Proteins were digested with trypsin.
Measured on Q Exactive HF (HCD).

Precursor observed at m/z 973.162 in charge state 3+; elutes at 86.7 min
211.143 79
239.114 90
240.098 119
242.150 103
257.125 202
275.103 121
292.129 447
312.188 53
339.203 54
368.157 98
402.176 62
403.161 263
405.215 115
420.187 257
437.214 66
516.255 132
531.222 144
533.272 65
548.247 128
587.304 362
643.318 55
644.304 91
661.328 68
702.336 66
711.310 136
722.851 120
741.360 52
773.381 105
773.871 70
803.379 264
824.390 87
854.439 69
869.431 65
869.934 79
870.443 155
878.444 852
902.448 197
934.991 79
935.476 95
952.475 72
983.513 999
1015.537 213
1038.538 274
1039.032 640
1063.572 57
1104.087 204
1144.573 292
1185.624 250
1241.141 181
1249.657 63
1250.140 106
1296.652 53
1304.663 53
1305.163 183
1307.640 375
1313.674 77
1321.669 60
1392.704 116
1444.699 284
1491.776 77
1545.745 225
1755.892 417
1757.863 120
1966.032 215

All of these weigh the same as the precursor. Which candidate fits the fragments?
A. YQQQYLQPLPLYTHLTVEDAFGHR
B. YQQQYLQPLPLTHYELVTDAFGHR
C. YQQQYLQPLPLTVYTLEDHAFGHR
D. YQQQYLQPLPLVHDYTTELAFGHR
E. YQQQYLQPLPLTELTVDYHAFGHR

YQQQYLQPLPLTHYELVTDAFGHR (B). Matching the b and y ions to the spectrum gives 20 for A, 25 for B, 19 for C, 17 for D and 19 for E.

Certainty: firm, 99%
Ions assigned: int PL (211.143); int TH (239.114); int LQ (242.150); int QQ (257.125); b2-NH3+ (275.103); b2+ (292.129); int LQP (339.203); b3-H2O+ (402.176); b3-NH3+ (403.161); int QYL (405.215); b3+ (420.187); b4-NH3+ (531.222); int QQYL (533.272); b4+ (548.247); y5+ (587.304); y6+ (702.336); b5+ (711.310); y12++ (722.851); int PLTHYE (741.360); y13++ (773.381); y7+ (803.379); b6+ (824.390); y15-H2O++ (869.431); y15-NH3++ (869.934); y15-NH3++ M+1 (870.443); y15++ (878.444); y8+ (902.448); y16++ (934.991); y17++ (983.513); y9+ (1015.537); y18-H2O++ (1038.538); y18-NH3++ (1039.032); y19++ (1104.087); y10+ (1144.573); y20++ (1185.624); y21-NH3++ (1241.141); y21++ (1249.657); y22-H2O++ (1304.663); y22-NH3++ (1305.163); y11+ (1307.640); y22++ (1313.674); y12+ (1444.699); y13+ (1545.745); y15+ (1755.892); y17+ (1966.032)